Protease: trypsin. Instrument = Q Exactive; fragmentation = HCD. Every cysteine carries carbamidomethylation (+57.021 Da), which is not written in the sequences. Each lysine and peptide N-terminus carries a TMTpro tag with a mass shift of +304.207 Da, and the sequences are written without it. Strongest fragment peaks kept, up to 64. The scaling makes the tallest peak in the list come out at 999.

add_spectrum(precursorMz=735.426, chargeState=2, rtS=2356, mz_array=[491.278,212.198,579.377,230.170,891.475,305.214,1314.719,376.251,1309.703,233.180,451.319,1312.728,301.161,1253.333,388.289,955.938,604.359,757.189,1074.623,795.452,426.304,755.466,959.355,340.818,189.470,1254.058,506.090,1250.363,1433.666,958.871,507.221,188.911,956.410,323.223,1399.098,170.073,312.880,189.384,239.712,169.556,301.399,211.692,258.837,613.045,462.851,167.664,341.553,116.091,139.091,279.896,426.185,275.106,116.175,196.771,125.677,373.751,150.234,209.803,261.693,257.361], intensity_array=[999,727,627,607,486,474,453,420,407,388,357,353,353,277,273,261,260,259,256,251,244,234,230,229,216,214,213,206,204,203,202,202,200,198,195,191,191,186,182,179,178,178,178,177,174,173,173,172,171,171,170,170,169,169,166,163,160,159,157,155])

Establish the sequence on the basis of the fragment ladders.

Taking the precursor at m/z 735.426 with its charge of 2+, we get a neutral mass of 1468.837 Da.

Reading from the C-terminal end, the y series starts at water plus a proton (19.018):
y1 451.319: +432.301 = K(+304.21)
y2 579.377: +128.058 = Q
y4 795.452: +216.075 = possibly D + T, or E + S (order not shown)
Taking the last y ion from MH+ leaves 674.39 = residues not identified by this step

The b series goes from the N-terminus, and its starting value is a proton (1.007):
b1 376.251: +375.244 = A with the terminal +304.21
b2 491.278: +115.027 = D
b3 604.359: +113.081 = L/I
b? 891.475: +287.116 = possibly T + W (order not shown)
MH+ - H2O - last b ion: 560.36 = possibly K(+304.21) + Q (order not shown)

Across the two ladders, b 604.359 to the complement of y 795.452: 71.04 = A

Putting the steps together: ADLA<gap 216.075>QK. This is not a full sequence. Mass does not tell L from I, so L stands for either.

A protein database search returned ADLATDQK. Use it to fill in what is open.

Gap 216.075 -> TD (216.075)
Total: 1468.838 Da calculated, 1468.837 Da from the precursor.

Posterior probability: 99%
Fragment matches: 491.278 is b2, 579.377 is y2, 891.475 is b6, 305.214 is tag ion, 376.251 is b1, 451.319 is y1, 604.359 is b3, 795.452 is y4